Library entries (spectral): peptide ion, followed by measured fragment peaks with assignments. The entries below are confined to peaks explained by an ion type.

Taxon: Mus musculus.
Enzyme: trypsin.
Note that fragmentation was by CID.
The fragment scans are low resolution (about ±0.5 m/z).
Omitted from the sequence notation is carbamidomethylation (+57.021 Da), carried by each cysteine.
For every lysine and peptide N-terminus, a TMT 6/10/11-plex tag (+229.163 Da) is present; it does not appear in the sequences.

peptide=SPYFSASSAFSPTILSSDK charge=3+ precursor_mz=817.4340
(376.19 186) [y1] (377.21 34) [y1 13C] (491.15 304) [y2] (492.07 105) [y2 13C]
(555.33 469) [b9-H2O++] (564.65 119) [b9++] (577.28 42) [b3] (578.17 347) [y3]
(588.70 139) [y9++] (637.92 423) [b10++] (662.19 78) [y10++] (665.15 507) [y4]
(666.19 219) [y4 13C] (681.51 718) [b11++] (697.70 39) [y11++] (724.17 64) [b4]
(725.22 33) [b4 13C] (778.26 401) [y5] (779.27 141) [y5 13C] (837.12 290) [b14++]
(882.24 55) [b6] (893.71 1000) [b15++] (936.95 243) [b16++] (980.63 82) [b17++]
(1056.35 37) [b8] (1089.41 309) [y8] (1090.48 163) [y8 13C] (1127.29 97) [b9]
(1176.37 107) [y9] (1177.37 87) [y9 13C] (1274.44 184) [b10] (1275.35 176) [b10 13C]
(1323.57 77) [y10] (1324.46 51) [y10 13C] (1361.47 135) [b11] (1362.48 137) [b11 13C]
Confidence in the match: 0.99

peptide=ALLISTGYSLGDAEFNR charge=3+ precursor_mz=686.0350
(289.03 46) [y2] (436.08 190) [y3] (437.05 71) [y3 13C] (524.73 145) [b8++]
(559.35 125) [b9-H2O++] (565.13 120) [y4] (566.02 57) [y4 13C] (568.41 222) [b9++]
(616.03 1000) [b10-H2O++] (624.56 106) [b10++] (636.02 109) [y5] (637.15 36) [y5 13C]
(640.20 176) [b4] (641.16 74) [b4 13C] (653.35 376) [b11++] (665.01 82) [y12++]
(680.18 173) [prec-H2O+++] (746.27 166) [b13++] (751.06 151) [y6] (751.97 88) [y6 13C]
(808.08 500) [y7] (809.10 202) [y7 13C] (810.90 310) [b14++] (828.33 68) [b6]
(884.42 151) [b15++] (921.12 44) [y8] (1048.45 49) [b8]
Confidence in the match: 0.99